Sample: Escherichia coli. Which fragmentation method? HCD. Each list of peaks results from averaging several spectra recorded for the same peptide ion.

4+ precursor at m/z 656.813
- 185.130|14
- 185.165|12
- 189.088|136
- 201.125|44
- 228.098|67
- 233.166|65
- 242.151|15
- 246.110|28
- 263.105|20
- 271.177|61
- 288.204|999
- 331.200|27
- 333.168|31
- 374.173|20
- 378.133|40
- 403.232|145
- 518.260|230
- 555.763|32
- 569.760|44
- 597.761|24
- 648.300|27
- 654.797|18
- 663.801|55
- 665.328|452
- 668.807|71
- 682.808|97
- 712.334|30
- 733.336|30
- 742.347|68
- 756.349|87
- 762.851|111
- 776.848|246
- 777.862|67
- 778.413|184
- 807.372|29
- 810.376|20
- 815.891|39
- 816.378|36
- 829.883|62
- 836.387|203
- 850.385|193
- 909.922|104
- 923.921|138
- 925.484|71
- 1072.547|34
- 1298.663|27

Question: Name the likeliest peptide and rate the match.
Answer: STGIADTVLFGPEPEFFLFDDIR plus a potassium ion in place of a proton (+37.956 Da), site not determined
Estimated confidence: almost certain, 99%

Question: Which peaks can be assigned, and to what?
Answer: 288.204 = y2; 403.232 = y3; 518.260 = y4; 665.328 = y5; 333.168 = y5++; 778.413 = y6; 925.484 = y7; 1072.547 = y8; 668.807 = y10++; 189.088 = b2; 246.110 = b3; 271.177 = y2-NH3; 648.300 = y5-NH3; 228.098 = b3-H2O; 185.130 = internal-IA; 201.125 = internal-TV; 242.151 = internal-GIA; 263.105 = internal-FD; 378.133 = internal-FDD

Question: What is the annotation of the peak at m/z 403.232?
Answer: Assignment for m/z 403.232: y3, i.e. the last 3 residues (DIR), charge 1+.

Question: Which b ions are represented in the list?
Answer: b2 and b3.

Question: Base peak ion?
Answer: The ion y2 accounts for m/z 288.204: the last 2 residues (IR), charge 1+.

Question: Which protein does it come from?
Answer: Glutamine synthetase (glnA, P0A9C5), residues 118 to 140.